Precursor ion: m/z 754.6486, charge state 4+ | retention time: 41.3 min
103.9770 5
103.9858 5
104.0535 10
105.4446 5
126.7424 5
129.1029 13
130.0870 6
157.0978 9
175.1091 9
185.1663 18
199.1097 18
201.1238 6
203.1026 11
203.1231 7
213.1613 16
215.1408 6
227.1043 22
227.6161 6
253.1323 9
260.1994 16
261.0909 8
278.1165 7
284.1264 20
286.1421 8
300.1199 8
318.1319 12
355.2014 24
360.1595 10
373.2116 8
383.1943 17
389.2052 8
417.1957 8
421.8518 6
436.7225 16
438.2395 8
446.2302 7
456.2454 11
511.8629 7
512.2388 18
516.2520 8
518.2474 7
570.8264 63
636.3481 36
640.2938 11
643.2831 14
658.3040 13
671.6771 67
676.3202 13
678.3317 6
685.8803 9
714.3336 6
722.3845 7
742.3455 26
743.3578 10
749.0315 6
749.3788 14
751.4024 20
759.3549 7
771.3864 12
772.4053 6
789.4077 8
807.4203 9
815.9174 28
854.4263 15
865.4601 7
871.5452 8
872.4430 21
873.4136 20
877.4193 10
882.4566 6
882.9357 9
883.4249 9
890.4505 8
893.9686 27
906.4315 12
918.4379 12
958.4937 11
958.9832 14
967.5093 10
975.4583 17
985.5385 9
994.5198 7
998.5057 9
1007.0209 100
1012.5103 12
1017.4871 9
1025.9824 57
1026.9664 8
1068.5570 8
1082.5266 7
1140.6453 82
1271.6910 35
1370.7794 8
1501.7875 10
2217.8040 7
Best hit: TTDVTGTITLPEGVEMVMPGDNVRLEIK
Probability: 0.99
Mods: none
Formula: C129H219N33O45S2
Calculated monoisotopic mass: 3014.5304 Da
Matched intensity: 62%
Bond coverage: 18 of 27
From protein: Elongation factor Tu (tuf, A0A1M6M036)
Precursor neutral mass: 3014.565 Da
Fragment assignments:
* 104.0535 = imm(M)
* 129.1029 = y1-H2O
* 130.0870 = y1-NH3
* 157.0978 = int GV
* 175.1091 = a2
* 199.1097 = int PE-CO
* 201.1238 = int VT
* 203.1026 = b2
* 215.1408 = int TI
* 227.1043 = int PE
* 260.1994 = y2
* 261.0909 = int EM
* 284.1264 = int PEG
* 286.1421 = int EGV
* 300.1199 = b3-H2O
* 318.1319 = b3
* 360.1595 = int VEM
* 373.2116 = int TGTI
* 383.1943 = int PEGV
* 389.2052 = a4
* 417.1957 = b4
* 512.2388 = int PEGVE
* 518.2474 = b5
* 570.8264 = y10 2+
* 636.3481 = y11 2+
* 643.2831 = int PEGVEM
* 658.3040 = b7-H2O
* 671.6771 = y18 3+
* 676.3202 = b7
* 685.8803 = y12 2+
* 751.4024 = y13 2+
* 771.3864 = b8-H2O
* 789.4077 = b8
* 807.4203 = y14-NH3 2+
* 815.9174 = y14 2+
* 865.4601 = y15 2+
* 871.5452 = y7
* 872.4430 = b9-H2O
* 890.4505 = b9
* 893.9686 = y16 2+
* 958.4937 = y17 2+
* 985.5385 = b10-H2O
* 998.5057 = y18-NH3 2+
* 1007.0209 = y18 2+
* 1140.6453 = y10
* 1271.6910 = y11
* 1501.7875 = y13

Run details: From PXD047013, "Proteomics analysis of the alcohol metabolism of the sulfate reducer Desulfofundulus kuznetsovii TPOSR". The biological material was derived from Desulfofundulus sp. TPOSR. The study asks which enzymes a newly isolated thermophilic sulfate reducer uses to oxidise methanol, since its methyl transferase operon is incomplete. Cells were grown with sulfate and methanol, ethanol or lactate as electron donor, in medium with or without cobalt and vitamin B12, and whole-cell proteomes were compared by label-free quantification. The sample: strain: TPOSR (DSM 110707); genome: GCF_011393055.1; material: cells; treatment: methanol (20 mM) as electron donor; time: mid-exponential phase. Protease for the digest: trypsin. The instrument in this experiment was Orbitrap Exploris 480; ions were fragmented by HCD.